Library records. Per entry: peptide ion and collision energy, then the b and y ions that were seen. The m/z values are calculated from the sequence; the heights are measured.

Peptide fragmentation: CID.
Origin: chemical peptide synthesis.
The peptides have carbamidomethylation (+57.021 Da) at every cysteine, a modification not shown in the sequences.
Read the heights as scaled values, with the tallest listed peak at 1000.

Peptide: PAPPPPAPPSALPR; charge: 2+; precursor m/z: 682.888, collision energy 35
266.150  2 b3
272.172  1 y2
363.203  3 b4
369.219  3 y7++
385.256  1 y3
404.737  1 y8++
453.264  1 y9++
456.293  1 y4
460.255  1 b5
501.790  34 y10++
543.325  1 y5
550.317  14 y11++
557.308  1 b6
598.843  1000 y12++
628.345  6 b7
634.362  9 y13++
640.378  1 y6
725.398  1 b8
737.430  6 y7
808.468  1 y8
822.451  1 b9
905.520  2 y9
909.483  1 b10
980.520  1 b11
1002.573  9 y10
1093.604  1 b12
1099.626  11 y11
1190.657  3 b13
1196.679  2 y12
1267.716  1 y13

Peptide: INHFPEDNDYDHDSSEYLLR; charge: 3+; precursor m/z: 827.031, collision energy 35
256.634  3 b4++
282.679  4 y4++
288.203  30 y2
305.161  1 b5++
347.200  48 y5++
365.193  62 b3
401.287  23 y3
427.196  31 b7++
434.232  9 y7++
484.217  46 b8++
512.262  79 b4
560.275  110 y9++
564.350  45 y4
609.314  81 b5
623.262  43 b10++
693.393  35 y5
699.320  105 y11++
738.357  150 b6
749.305  63 b12++
780.425  48 y6
806.819  83 b13++
813.855  115 y13++
850.335  114 b14++
853.384  49 b7
867.457  85 y7
871.369  48 y14++
935.890  14 y15++
958.372  26 b16++
967.427  32 b8
982.484  50 y8
984.416  1000 y16++
1057.951  394 y17++
1082.454  50 b9
1096.446  28 b18++
1119.543  46 y9
1126.480  82 y18++
1152.988  18 b19++
1183.501  16 y19++
1234.570  20 y10
1245.517  10 b10
1360.544  21 b11
1397.633  24 y11
1497.603  4 b12
1741.730  1 y14

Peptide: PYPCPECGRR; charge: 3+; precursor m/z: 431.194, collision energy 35
175.119  3 y1
261.123  93 b2
274.640  6 y4++
331.220  1 y2
339.161  1 y5++
358.176  1 b3
387.687  11 y6++
388.242  11 y3
467.703  9 y7++
516.229  1000 y8++
518.207  6 b4
548.272  2 y4
559.231  1 b9++
597.761  27 y9++
615.260  1 b5
677.315  1 y5
744.302  2 b6
774.368  1 y6
934.398  1 y7

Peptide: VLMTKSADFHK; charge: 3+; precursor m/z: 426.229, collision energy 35
147.113  21 y1
213.160  711 b2
216.124  50 y3++
273.637  13 y4++
284.172  12 y2
287.175  11 b5++
309.156  7 y5++
344.200  34 b3
352.672  40 y6++
366.210  17 b7++
416.719  125 y7++
431.240  79 y3
445.248  21 b4
467.243  370 y8++
497.257  4 b9++
546.267  44 y4
565.787  38 b10++
573.343  26 b5
589.305  1000 y10++
617.304  18 y5
660.375  3 b6
704.336  53 y6
731.412  3 b7
832.431  9 y7
846.439  19 b8
933.479  4 y8
993.507  4 b9

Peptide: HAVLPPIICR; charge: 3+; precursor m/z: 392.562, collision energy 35
168.078  6 y2++
175.119  40 y1
209.103  14 b2
211.132  78 b4++
224.620  160 y3++
259.658  520 b5++
281.163  10 y4++
308.172  1000 b3
308.184  1000 b6++
329.689  94 y5++
335.150  168 y2
364.726  540 b7++
378.215  476 y6++
421.256  623 b4
421.268  623 b8++
448.234  705 y3
501.284  34 b9++
518.309  162 b5
561.318  264 y4
615.361  95 b6
658.370  293 y5
728.445  76 b7
755.423  8 y6

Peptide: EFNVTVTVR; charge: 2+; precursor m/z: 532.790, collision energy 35
175.119  37 y1
237.655  5 y4++
274.187  46 y2
277.118  37 b2
288.179  30 y5++
375.235  216 y3
391.161  94 b3
394.735  18 y7++
468.269  31 y8++
474.303  216 y4
490.230  280 b4
575.351  1000 y5
591.277  33 b5
674.420  93 y6
690.346  63 b6
788.462  126 y7
791.393  8 b7
890.462  22 b8
935.531  19 y8

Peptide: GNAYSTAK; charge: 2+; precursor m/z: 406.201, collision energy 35
147.113  216 y1
172.072  444 b2
218.150  251 y2
243.109  369 b3
285.150  13 y5++
319.198  106 y3
320.669  137 y6++
406.172  6 b4
406.230  6 y4
493.204  22 b5
569.293  847 y5
594.252  15 b6
640.330  1000 y6
665.289  88 b7
754.373  2 y7

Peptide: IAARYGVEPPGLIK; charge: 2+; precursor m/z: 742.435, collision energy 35
256.166  3 b3
260.197  30 y2
366.214  4 b7++
373.281  9 y3
377.229  2 y7++
412.267  29 b4
430.302  16 y4
455.274  4 y9++
479.261  26 b9++
527.355  55 y5
556.298  113 b11++
575.330  16 b5
612.840  148 b12++
614.856  21 y11++
624.408  716 y6
632.352  12 b6
650.375  44 y12++
669.382  87 b13++
685.893  21 y13++
731.420  94 b7
753.451  17 y7
852.519  9 y8
860.462  1000 b8
909.540  28 y9
957.515  59 b9
1054.568  10 b10
1072.604  53 y10
1111.589  71 b11
1224.674  233 b12
1228.705  1 y11
1299.742  8 y12
1337.758  158 b13
1370.779  1 y13

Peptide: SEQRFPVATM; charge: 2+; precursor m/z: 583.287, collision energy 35
217.082  39 b2
251.106  307 y2
322.143  143 y3
345.140  17 b3
373.185  8 b6++
411.221  7 y7++
421.212  11 y4
422.719  32 b7++
458.238  113 b8++
475.250  79 y8++
501.242  183 b4
508.762  1000 b9++
518.264  370 y5
648.310  345 b5
665.333  85 y6
745.363  22 b6
821.434  42 y7
844.431  490 b7
915.468  647 b8
949.492  60 y8
1016.516  89 b9

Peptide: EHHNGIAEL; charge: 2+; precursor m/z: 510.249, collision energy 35
261.145  56 y2
267.109  20 b2
288.120  1 b5++
332.182  68 y3
344.662  16 b6++
377.198  1 y7++
380.180  74 b7++
404.168  23 b3
444.702  1000 b8++
445.266  1000 y4
518.211  8 b4
575.232  12 b5
616.330  20 y6
688.316  134 b6
753.389  38 y7
759.353  148 b7
888.396  46 b8
890.448  5 y8